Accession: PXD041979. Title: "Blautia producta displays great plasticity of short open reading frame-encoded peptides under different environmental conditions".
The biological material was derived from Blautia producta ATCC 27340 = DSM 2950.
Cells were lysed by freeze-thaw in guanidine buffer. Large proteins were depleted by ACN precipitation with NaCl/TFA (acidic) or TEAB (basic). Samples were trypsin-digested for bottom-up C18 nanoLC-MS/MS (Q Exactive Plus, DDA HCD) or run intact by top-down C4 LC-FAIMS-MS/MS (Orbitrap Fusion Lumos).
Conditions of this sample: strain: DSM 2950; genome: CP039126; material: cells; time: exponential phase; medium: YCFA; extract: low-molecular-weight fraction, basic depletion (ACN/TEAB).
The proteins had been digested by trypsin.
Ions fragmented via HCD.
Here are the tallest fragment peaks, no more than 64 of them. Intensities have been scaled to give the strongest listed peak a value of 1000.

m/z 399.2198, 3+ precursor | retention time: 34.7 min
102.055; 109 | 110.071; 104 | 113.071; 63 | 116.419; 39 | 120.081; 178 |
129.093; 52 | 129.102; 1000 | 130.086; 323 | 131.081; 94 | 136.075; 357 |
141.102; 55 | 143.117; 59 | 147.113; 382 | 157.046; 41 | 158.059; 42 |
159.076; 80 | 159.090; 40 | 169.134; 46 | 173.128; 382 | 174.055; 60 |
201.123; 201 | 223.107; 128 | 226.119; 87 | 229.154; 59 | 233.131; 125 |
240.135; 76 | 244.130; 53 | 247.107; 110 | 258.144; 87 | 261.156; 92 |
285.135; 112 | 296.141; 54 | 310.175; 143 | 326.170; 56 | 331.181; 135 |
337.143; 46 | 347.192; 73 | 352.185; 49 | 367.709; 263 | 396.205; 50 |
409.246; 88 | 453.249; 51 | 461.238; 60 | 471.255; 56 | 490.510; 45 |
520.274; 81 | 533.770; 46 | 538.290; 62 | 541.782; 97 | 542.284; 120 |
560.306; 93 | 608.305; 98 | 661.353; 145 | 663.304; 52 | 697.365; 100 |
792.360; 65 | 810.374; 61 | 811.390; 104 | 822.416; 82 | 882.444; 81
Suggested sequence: ISLANHGLENK
Confidence: high, 99%
Modified residues: none
Formula: C51H86N16O17
Calculated monoisotopic mass: 1194.6357 Da
Error: +1.6 ppm
Precursor neutral mass: 1194.638 Da
Explained peaks: 147.11 is y1, 261.16 is y2, 131.08 is y2++, 560.31 is y5, 697.37 is y6, 882.44 is y8, 541.78 is y10++, 201.12 is b2, 347.19 is b7++, 129.10 is y1-H2O, 130.09 is y1-NH3, 244.13 is y2-NH3, 173.13 is a2, 102.06 is imm E, 110.07 is imm H, 542.28 is y10++ M+1